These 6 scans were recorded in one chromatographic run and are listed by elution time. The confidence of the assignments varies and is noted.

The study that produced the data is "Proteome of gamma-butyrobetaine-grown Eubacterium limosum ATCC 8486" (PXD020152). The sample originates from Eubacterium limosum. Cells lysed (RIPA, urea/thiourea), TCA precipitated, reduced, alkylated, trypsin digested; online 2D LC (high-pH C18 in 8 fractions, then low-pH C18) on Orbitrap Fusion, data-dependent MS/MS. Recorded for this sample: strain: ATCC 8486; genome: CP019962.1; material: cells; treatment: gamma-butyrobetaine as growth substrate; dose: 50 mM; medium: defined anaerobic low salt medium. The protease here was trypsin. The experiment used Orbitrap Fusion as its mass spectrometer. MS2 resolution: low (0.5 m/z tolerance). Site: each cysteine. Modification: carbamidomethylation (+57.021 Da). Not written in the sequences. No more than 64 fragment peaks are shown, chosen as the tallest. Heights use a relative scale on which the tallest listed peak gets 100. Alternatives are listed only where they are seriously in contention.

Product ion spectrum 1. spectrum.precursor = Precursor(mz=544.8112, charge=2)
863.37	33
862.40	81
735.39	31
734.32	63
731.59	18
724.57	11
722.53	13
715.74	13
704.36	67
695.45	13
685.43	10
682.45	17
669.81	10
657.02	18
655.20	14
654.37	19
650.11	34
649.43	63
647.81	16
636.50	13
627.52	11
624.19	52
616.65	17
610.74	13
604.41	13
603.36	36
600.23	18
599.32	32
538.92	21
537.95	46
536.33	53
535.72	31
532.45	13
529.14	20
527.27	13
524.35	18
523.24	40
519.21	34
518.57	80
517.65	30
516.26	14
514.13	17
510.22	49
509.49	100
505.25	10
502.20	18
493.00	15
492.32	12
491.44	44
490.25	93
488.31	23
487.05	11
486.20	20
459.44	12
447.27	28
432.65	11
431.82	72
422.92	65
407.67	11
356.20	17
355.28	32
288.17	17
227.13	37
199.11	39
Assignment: LIQMIN[Deamidated]SLR
Certainty: fairly high, 90%
Calculated mass: 1087.6060 Da | Measured neutral mass: 1087.608 Da
Fragment ions: 288.17 [y2], 490.25 [y4], 603.36 [y5], 734.32 [y6], 862.40 [y7], 431.82 [y7²⁺], 488.31 [y8²⁺], 227.13 [b2], 355.28 [b3], 486.20 [b4], 599.32 [b5], 199.11 [a2], 535.72 [precursor-H2O²⁺], 604.41 [y5 M+1], 735.39 [y6 M+1], 863.37 [y7 M+1]

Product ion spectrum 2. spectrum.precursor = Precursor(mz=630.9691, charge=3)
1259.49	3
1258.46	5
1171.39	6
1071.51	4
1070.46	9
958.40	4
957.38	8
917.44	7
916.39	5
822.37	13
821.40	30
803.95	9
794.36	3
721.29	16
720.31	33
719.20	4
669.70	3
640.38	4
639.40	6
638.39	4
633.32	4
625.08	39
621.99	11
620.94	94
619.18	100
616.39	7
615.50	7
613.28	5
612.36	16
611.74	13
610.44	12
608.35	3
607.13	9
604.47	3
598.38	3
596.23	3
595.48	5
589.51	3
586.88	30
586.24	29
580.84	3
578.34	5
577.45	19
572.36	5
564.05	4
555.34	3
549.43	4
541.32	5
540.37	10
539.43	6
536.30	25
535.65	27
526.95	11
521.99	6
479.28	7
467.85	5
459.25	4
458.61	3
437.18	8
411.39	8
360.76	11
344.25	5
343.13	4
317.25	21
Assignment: DYREETYLTSPVFN[Deamidated]R
Certainty: fairly high, 95%
Calculated mass: 1889.8796 Da | Measured neutral mass: 1889.885 Da
Fragment ions: 437.18 [y3], 536.30 [y4], 633.32 [y5], 317.25 [y5²⁺], 720.31 [y6], 360.76 [y6²⁺], 821.40 [y7], 411.39 [y7²⁺], 467.85 [y8²⁺], 549.43 [y9²⁺], 794.36 [b6], 957.38 [b7], 479.28 [b7²⁺], 1070.46 [b8], 535.65 [b8²⁺], 586.24 [b9²⁺], 1258.46 [b10], 917.44 [y8-NH3], 540.37 [y9-H2O²⁺], 526.95 [b8-H2O²⁺], 577.45 [b9-H2O²⁺], 620.94 [b10-H2O²⁺], 625.08 [precursor-H2O³⁺], 721.29 [y6 M+1], 822.37 [y7 M+1], 958.40 [b7 M+1], 1071.51 [b8 M+1], 1259.49 [b10 M+1]

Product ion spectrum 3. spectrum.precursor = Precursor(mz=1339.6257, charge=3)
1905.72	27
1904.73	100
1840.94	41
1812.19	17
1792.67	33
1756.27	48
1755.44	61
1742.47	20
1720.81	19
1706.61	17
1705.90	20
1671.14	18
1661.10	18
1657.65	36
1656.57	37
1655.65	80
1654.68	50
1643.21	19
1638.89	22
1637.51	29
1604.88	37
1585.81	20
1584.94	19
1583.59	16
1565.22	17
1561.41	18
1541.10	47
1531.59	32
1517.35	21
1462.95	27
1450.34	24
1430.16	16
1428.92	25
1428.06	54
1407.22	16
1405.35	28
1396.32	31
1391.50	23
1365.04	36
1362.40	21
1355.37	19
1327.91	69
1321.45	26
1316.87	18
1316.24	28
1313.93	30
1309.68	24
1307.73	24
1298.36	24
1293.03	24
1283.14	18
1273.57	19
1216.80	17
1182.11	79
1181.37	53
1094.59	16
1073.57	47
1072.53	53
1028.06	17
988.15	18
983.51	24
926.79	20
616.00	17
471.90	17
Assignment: AHGAGLTAEEFEEQIAHPETLEPSYVWN[Deamidated]SNEALCSK picked at isotope +1
Certainty: very low, 15%
Next best: AHGAGLTAEEFEEQIAHPETLEPSYVWNSN[Deamidated]EALCSK picked at isotope +1, very low, 15%; AHGAGLTAEEFEEQIAHPETLEPSYVWNSNEALCSK picked at isotope +2, very low, 10%
Deamidation and a 13C precursor both add about 1 Da.
Measured neutral mass: 4015.855 Da (M+1 peak)
Fragment ions, taking the likeliest candidate: 1655.65 [y14], 1604.88 [y27²⁺], 1904.73 [y34²⁺], 1583.59 [b15], 1654.68 [b16], 1181.37 [b22²⁺ or y20²⁺], 1273.57 [y22²⁺ or b24²⁺], 1755.44 [y30²⁺ or b32²⁺], 1812.19 [y31²⁺ or b33²⁺], 1656.57 [y14 M+1]

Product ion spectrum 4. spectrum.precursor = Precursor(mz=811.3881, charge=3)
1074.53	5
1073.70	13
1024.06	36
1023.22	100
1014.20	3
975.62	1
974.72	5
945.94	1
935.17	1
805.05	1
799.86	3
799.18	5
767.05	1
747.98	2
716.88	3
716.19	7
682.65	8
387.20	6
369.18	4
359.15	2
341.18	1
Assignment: N[Deamidated]GLTPGTDVTIEWFGEHSEAAAK picked at isotope +1
Certainty: low, 60%
Measured neutral mass: 2431.142 Da (M+1 peak)
Fragment ions: 974.72 [y18²⁺], 1023.22 [y19²⁺], 682.65 [y19³⁺], 1073.70 [y20²⁺], 716.19 [y20³⁺], 387.20 [b4], 1014.20 [y19-H2O²⁺], 369.18 [b4-H2O]

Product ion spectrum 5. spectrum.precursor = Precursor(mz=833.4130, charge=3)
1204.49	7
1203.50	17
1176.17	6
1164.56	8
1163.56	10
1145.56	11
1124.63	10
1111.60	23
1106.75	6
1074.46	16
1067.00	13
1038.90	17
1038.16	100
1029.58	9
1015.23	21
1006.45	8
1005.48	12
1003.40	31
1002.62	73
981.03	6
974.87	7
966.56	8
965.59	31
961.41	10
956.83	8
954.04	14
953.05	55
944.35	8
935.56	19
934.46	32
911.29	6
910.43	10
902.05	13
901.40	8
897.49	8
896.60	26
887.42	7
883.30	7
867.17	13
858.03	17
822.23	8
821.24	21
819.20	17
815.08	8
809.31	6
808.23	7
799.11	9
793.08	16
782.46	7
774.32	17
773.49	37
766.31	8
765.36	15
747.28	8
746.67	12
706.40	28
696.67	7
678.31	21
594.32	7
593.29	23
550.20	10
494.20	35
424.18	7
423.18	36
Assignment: YGDDVQSPVIEMGTADIIVAFEK picked at isotope +1
Certainty: high, 99%
Calculated mass: 2496.2094 Da | Measured neutral mass: 2497.217 Da (M+1 peak)
Fragment ions: 423.18 [y3], 494.20 [y4], 593.29 [y5], 706.40 [y6], 934.46 [y8], 1005.48 [y9], 1163.56 [y11], 867.17 [y16²⁺], 910.43 [y17²⁺], 550.20 [b5], 678.31 [b6], 765.36 [b7], 961.41 [b9], 1074.46 [b10], 1203.50 [b11], 782.46 [b15²⁺], 896.60 [b17²⁺], 953.05 [b18²⁺], 1002.62 [b19²⁺], 1038.16 [b20²⁺], 1111.60 [b21²⁺], 1176.17 [b22²⁺], 1145.56 [y11-H2O], 858.03 [y16-H2O²⁺], 901.40 [y17-H2O²⁺], 965.59 [y18-H2O²⁺], 773.49 [b15-H2O²⁺], 887.42 [b17-H2O²⁺], 747.28 [b7-H2O or b14²⁺], 424.18 [y3 M+1], 594.32 [y5 M+1], 766.31 [b7 M+1], 935.56 [y8 M+1], 1006.45 [y9 M+1], 1164.56 [y11 M+1], 1204.49 [b11 M+1]

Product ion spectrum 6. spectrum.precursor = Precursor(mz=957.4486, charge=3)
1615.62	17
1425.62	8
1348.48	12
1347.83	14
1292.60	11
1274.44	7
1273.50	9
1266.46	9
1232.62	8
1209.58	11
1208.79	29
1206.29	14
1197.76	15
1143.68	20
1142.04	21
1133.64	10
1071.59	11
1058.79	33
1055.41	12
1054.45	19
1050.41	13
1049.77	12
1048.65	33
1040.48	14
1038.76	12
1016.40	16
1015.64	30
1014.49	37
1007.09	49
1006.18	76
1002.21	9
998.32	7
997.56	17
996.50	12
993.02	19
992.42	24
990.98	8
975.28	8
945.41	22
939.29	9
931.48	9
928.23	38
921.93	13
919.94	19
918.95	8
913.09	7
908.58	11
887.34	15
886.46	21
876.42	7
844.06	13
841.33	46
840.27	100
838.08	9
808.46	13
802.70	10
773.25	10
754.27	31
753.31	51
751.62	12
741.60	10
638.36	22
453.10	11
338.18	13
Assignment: GVETAEDALQ[Deamidated]GAMDIIAETISDNADYR picked at isotope +1
Certainty: medium, 75%
Next best: GVETAEDALQGAMDIIAETISDNADYR picked at isotope +2, very low, 15%
Deamidation and a 13C precursor both add about 1 Da.
Measured neutral mass: 2869.324 Da (M+1 peak)
Fragment ions, taking the likeliest candidate: 338.18 [y2], 453.10 [y3], 638.36 [y5], 753.31 [y6], 840.27 [y7], 1054.45 [y9], 928.23 [y17²⁺], 992.42 [y18²⁺], 1048.65 [y19²⁺], 1142.04 [y21²⁺], 1292.60 [y24²⁺], 773.25 [b8], 886.46 [b9], 1143.68 [b12], 1615.62 [b16], 808.46 [b16²⁺], 844.06 [b17²⁺], 908.58 [b18²⁺], 1058.79 [b21²⁺], 1266.46 [b25²⁺], 918.95 [y17-H2O²⁺], 1197.76 [y22-H2O²⁺], 997.56 [b10-H2O], 754.27 [y6 M+1], 841.33 [y7 M+1], 1055.41 [y9 M+1]